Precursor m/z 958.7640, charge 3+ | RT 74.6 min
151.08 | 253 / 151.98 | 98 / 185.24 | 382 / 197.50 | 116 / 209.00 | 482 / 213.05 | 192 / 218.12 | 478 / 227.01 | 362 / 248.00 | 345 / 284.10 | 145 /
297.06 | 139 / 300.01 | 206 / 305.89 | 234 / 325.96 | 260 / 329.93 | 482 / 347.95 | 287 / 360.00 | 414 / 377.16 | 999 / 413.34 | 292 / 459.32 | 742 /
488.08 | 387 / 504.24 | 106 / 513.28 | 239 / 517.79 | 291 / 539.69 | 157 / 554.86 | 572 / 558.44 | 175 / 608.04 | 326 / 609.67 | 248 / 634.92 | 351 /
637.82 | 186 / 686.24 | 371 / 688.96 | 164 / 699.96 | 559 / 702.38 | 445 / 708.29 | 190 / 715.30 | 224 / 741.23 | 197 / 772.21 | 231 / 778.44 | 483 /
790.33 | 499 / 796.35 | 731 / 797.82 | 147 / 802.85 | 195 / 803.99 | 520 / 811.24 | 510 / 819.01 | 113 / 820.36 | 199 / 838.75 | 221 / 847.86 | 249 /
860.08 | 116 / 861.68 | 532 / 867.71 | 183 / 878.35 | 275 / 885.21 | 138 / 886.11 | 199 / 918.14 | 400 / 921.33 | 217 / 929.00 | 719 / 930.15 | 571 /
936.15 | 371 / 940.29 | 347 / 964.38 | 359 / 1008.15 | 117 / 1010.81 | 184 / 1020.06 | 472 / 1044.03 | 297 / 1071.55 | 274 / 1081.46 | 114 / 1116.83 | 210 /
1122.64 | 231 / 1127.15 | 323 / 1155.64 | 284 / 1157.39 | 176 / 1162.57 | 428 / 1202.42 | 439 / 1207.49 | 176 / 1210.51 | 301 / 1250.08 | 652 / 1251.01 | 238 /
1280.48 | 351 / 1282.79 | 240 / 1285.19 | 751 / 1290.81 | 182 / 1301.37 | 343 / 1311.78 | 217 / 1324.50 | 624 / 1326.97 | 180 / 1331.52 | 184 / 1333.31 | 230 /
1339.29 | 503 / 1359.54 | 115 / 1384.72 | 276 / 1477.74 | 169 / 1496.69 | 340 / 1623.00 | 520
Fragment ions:
360.00: y3+
820.36: y7+
539.69: y9++
1207.49: y10+
1127.15: y20++
1162.57: y21++
1285.19: y24++
209.00: b2+
377.16: b4+
921.33: b10+
305.89: b3+ or y5++
Interpretation: AHPASSAVEADTGNDEDEEEPLHLGQR [very likely, 90%]
PTMs: none; Monoisotopic mass: 2873.2700 Da; Precursor mass error: +0.1 ppm; Share of listed intensity explained: 14%; Residues the ladder does not order: A1-H2, V8-A10, D11-D17, P21-L24, G25-R27

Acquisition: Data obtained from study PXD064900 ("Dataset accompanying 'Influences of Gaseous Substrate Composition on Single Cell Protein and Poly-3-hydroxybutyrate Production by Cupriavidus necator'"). Species: Cupriavidus necator H16. Recorded for this sample: strain: H16 (ATCC 17699); material: cell pellet; medium: defined minimal medium DSM 55 modified. Protease: trypsin. MS instrument: Orbitrap Fusion Lumos. Low-resolution MS/MS; allow 0.5 m/z on fragment masses.